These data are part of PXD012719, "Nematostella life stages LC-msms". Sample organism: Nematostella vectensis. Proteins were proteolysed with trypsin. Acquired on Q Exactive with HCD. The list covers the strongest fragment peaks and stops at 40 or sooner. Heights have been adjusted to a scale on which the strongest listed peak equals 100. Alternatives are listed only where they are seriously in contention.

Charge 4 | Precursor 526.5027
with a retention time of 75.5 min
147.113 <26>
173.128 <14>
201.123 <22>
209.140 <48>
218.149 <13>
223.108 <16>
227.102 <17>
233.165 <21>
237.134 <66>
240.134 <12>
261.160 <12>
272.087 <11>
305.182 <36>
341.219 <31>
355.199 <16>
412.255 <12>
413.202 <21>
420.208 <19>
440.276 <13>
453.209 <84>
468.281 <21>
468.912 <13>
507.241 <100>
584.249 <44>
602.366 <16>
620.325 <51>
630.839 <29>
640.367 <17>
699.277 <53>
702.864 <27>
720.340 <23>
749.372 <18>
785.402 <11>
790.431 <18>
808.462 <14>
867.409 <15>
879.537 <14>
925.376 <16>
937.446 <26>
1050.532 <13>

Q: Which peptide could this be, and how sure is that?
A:
#1 HVTDMDPEKISTELSDSAK [99%]

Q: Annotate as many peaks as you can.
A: [(147.113, "y1"), (218.149, "y2"), (305.182, "y3"), (420.208, "y4"), (507.241, "y5"), (620.325, "y6"), (749.372, "y7"), (937.446, "y9"), (1050.532, "y10"), (702.864, "y13^2+"), (468.912, "y13^3+"), (237.134, "b2"), (453.209, "b4"), (584.249, "b5"), (699.277, "b6"), (925.376, "b8"), (201.123, "y2-17"), (209.140, "a2"), (227.102, "internal PE"), (355.199, "internal PEK"), (468.281, "internal PEKI")]

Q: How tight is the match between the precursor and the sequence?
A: Calculated m/z: 526.5032; error: -1.0 ppm.

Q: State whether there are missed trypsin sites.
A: 1, on the C-terminal side of K9.